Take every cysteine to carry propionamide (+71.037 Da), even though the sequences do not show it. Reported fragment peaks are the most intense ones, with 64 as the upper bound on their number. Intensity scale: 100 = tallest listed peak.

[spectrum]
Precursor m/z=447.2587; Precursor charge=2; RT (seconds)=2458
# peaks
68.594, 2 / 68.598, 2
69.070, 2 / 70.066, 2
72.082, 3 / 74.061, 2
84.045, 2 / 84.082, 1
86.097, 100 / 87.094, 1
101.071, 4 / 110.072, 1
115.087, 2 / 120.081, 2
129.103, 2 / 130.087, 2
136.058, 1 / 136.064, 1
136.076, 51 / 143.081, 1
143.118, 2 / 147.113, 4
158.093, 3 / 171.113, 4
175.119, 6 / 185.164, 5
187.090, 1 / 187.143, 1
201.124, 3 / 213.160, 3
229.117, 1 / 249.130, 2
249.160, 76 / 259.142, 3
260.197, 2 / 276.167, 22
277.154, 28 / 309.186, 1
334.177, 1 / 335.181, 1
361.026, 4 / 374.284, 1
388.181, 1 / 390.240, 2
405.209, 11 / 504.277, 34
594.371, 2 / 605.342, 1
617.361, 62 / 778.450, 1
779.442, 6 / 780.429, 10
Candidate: LYIVETR (almost certain)
PTMs: none
Elemental formula: C41H68N10O12
Monoisotopic mass: 892.5018 Da
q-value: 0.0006
Residues the ladder does not order: none
Peak labels: 72.082 is Imm-V, 74.061 is Imm-T, 84.045 is Imm-E-H2O, 86.097 is Imm-L/I, 136.076 is Imm-Y, 158.093 is y_1-NH3+, 175.119 is y_1+, 185.164 is int. IV-CO, 201.124 is int. VE-CO, 213.160 is int. IV, 229.117 is int. VE, 249.160 is a_2+, 259.142 is b_2-H2O+, 276.167 is y_2+, 277.154 is b_2+, 309.186 is y_5++, 388.181 is y_3-NH3+, 390.240 is b_3+, 405.209 is y_3+, 504.277 is y_4+, 617.361 is y_5+, 780.429 is y_6+

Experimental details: Organism: Bos taurus. Sample conditions: strain: German Holstein; material: kidney cortex and medulla; medium: total mixed ration, 15% crude protein. Protease used: trypsin. The measurements were made on Q Exactive HF.